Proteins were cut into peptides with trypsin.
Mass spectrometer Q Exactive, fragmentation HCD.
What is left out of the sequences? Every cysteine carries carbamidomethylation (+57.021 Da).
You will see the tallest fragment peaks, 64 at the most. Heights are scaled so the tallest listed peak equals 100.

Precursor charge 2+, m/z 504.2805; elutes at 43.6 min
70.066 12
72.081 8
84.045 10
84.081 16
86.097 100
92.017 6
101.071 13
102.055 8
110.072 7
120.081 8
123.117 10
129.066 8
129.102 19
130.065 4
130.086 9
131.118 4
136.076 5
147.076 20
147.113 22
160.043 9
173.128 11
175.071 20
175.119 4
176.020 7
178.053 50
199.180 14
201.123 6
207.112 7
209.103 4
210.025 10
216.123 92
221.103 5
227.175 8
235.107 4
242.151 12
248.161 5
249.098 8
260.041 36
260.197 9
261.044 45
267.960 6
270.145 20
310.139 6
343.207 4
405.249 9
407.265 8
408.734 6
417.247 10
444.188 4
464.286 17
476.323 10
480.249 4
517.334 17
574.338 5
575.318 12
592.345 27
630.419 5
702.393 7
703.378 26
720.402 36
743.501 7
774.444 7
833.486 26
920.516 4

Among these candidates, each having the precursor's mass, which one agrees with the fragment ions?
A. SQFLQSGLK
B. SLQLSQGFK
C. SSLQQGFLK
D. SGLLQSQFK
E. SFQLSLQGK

Candidate C. Matched b and y ion counts: 3 for A, 3 for B, 10 for C, 2 for D and 3 for E.

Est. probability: 99%
Ions assigned: {"86.097": "immonium L/I", "720.402": "y6", "592.345": "y5", "833.486": "y7", "703.378": "y6-17", "147.113": "y1", "147.076": "a2", "175.071": "b2", "270.145": "b3-18", "129.102": "y1-18", "464.286": "y4", "84.081": "immonium K-17", "101.071": "immonium Q", "242.151": "LQ internal", "575.318": "y5-17", "173.128": "SL-28 internal", "417.247": "y7(2+)", "84.045": "immonium Q-17", "260.197": "y2", "130.086": "y1-17", "407.265": "y3", "120.081": "immonium F", "201.123": "SL internal", "408.734": "y7-17(2+)", "920.516": "y8"}